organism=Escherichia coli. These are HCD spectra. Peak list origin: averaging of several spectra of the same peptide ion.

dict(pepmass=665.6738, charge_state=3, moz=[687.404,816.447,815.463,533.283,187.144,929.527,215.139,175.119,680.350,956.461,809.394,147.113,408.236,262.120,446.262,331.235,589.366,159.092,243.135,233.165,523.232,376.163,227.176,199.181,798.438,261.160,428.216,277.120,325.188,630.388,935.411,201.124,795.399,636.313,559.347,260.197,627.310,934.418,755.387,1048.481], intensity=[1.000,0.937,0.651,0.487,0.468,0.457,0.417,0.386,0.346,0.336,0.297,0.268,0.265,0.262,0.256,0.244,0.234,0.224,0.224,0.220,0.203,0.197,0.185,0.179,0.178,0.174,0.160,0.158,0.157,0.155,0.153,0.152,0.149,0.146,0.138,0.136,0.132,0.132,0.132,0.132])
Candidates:
1) FNNFIN(+0.98)DSLLEGAIDALK, probability 0.99
Modifications: deamidation on N6
Calculated mass: 1993.9997 Da
Species: Escherichia coli
Peak assignments: y1 at 147.113; int LL-CO at 199.181; int SL at 201.124; int LE-CO at 215.139; int LL at 227.176; int FI-CO at 233.165; int LE at 243.135; y2 at 260.197; int FI at 261.160; b2 at 262.120; y3 at 331.235; b3 at 376.163; y4 at 446.262; b4 at 523.232; y5 at 559.347; y6 at 630.388; b5 at 636.313; y13²⁺ at 680.350; y7 at 687.404; y8-H2O at 798.438; y8 at 816.447; y9 at 929.527; b9-H2O at 1048.481